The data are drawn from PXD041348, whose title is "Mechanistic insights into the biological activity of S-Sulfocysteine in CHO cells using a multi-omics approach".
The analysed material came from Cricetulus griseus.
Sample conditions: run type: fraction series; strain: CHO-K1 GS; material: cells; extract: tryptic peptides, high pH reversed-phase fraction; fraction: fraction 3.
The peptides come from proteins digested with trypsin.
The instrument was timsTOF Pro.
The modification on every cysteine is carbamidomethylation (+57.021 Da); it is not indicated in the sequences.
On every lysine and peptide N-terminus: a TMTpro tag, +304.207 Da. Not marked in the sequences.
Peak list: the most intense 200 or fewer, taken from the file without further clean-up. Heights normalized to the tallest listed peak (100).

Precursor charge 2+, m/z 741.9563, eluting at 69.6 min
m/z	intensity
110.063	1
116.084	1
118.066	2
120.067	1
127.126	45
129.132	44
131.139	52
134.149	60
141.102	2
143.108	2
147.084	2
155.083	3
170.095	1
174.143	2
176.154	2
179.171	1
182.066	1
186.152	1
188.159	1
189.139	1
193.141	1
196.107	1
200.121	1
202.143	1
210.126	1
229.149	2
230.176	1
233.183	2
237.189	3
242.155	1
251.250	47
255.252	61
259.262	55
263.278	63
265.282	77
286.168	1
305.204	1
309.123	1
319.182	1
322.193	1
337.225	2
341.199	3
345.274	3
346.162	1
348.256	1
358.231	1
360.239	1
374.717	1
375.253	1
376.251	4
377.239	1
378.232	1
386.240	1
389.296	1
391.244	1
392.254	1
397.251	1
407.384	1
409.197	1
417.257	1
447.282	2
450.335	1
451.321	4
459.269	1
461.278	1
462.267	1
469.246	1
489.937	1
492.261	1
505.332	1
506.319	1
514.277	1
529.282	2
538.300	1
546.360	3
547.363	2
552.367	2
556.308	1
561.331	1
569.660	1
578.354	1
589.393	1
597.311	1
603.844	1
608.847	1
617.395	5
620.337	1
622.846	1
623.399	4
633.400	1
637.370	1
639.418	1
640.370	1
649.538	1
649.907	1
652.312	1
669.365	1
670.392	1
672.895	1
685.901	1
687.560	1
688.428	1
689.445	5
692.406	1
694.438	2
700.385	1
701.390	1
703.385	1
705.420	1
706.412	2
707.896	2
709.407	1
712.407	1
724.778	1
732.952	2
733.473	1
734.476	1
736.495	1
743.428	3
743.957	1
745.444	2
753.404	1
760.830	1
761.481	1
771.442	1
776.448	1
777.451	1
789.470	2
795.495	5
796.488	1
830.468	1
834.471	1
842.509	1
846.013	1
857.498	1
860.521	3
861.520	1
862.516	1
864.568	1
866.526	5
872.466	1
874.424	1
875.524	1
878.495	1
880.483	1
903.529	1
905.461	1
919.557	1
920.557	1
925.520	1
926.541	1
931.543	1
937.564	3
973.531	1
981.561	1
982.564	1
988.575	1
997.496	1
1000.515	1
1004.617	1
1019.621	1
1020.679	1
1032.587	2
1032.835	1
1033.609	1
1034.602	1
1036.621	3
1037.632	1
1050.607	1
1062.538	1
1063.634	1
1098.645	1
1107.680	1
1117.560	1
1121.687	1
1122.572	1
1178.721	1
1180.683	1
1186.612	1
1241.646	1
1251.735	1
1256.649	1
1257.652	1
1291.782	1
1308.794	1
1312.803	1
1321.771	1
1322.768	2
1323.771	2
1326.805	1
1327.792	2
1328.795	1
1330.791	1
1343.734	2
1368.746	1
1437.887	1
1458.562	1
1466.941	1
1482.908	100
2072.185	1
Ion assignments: y1 +K = 451.321; y2 +T = 552.367; y3 +A = 623.399; y4 +A = 694.438; y5 +T = 795.495; y6 +A = 866.526; y7 +A = 937.564; y8 +V = 1036.621; y9 +A = 1107.680; b1 +A = 376.251; b2 +A = 447.282; b3 +V = 546.360; b4 +A = 617.395; b5 +A = 688.428; b6 +T = 789.470; b7 +A = 860.521; b8 +A = 931.543; b9 +T = 1032.587; y7-H2O = 919.557; y8-NH3 = 1019.621; b7-H2O = 842.509; a1 = 348.256; a6 = 761.481; prec-H2O²⁺ = 732.952; prec = 1482.908; reporter ion = 127.126; reporter ion = 129.132; reporter ion = 131.139; reporter ion = 134.149; b3+i = 547.363; b7+i = 861.520; b7+2i = 862.516; y8+i = 1037.632
Interpretation: AAVAATAATK
Confidence: 0.90
Could also be: n/a
Formula: C53[13C]14H117N13[15N]4O19
Precursor error: -5.5 ppm
Bonds covered: 9 of 9
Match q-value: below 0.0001
Stretches of unproven order: none